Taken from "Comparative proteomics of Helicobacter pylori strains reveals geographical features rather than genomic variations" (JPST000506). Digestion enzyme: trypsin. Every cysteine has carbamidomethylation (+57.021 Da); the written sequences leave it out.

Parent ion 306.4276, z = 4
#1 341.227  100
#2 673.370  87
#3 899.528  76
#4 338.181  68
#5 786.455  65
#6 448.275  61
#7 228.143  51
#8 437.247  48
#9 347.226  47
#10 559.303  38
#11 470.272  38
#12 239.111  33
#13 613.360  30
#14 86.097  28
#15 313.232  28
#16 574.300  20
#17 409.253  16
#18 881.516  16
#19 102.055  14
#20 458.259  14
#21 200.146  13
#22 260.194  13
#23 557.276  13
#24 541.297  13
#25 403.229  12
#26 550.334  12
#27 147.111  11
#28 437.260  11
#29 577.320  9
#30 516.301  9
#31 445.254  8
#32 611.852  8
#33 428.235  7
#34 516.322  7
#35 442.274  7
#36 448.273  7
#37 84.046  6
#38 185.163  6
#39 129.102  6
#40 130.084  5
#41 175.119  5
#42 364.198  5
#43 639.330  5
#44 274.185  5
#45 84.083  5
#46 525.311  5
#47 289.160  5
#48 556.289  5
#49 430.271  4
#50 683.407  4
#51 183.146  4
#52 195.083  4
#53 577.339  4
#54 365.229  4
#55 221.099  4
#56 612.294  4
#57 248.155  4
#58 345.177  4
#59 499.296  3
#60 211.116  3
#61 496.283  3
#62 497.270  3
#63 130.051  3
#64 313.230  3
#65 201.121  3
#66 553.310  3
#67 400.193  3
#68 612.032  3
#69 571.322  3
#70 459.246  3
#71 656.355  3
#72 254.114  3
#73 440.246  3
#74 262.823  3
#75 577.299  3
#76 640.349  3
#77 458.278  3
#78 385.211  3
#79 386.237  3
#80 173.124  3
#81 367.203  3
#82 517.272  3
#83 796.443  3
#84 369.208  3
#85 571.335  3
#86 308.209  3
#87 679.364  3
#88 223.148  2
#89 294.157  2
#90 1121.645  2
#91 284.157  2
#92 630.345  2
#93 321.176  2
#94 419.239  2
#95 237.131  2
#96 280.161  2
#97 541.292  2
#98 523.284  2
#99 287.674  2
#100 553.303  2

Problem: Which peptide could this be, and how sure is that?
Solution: THVVLVENRR [99%]

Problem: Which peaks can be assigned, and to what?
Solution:
86.10 imm(L/I)
102.06 imm(E)
175.12 y1
211.12 a2
221.10 b2-H2O
239.11 b2
262.82 y6(3+)
338.18 b3
385.21 y6-NH3(2+)
400.19 internal-ENR
409.25 a4
419.24 b4-H2O
428.24 y3-NH3
437.25 b4
445.25 y3
550.33 b5
556.29 y4-H2O
557.28 y4-NH3
574.30 y4
611.85 precursor(2+)
656.36 y5-NH3
673.37 y5
786.46 y6
1121.65 y9

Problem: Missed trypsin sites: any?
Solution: Cleavage was missed after R9, for a total of 1.

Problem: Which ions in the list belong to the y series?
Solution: y1, y3, y4, y5, y6 and y9.

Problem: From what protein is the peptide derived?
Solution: tRNA-2-methylthio-N(6)-dimethylallyladenosine synthase (miaB, P56131, Helicobacter pylori), residues 376 to 385.